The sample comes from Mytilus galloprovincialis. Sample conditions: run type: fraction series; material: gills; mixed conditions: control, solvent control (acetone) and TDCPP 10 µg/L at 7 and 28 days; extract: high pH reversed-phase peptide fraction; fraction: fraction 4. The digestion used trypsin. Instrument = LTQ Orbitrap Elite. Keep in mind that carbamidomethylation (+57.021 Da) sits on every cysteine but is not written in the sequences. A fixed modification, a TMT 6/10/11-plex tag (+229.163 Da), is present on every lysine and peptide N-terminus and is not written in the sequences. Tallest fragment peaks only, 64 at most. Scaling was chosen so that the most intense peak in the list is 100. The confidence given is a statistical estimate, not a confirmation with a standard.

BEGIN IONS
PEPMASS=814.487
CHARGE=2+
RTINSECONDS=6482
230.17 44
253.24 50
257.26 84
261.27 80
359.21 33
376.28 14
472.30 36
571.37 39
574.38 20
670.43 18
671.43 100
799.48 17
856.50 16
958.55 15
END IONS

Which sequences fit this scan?
ELVVEGTPPTK
How sure: confident
Lower-ranked matches: none

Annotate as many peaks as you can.
671.43 (y4) | 230.17 (tag ion) | 571.37 (b3) | 472.30 (b2) | 359.21 (b1) | 574.38 (y3) | 670.43 (b4) | 799.48 (b5) | 856.50 (b6) | 958.55 (y7) | 376.28 (y1)

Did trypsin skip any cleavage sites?
Zero.

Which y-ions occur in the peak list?
y1, y3, y4 and y7.

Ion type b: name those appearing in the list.
b1, b2, b3, b4, b5 and b6.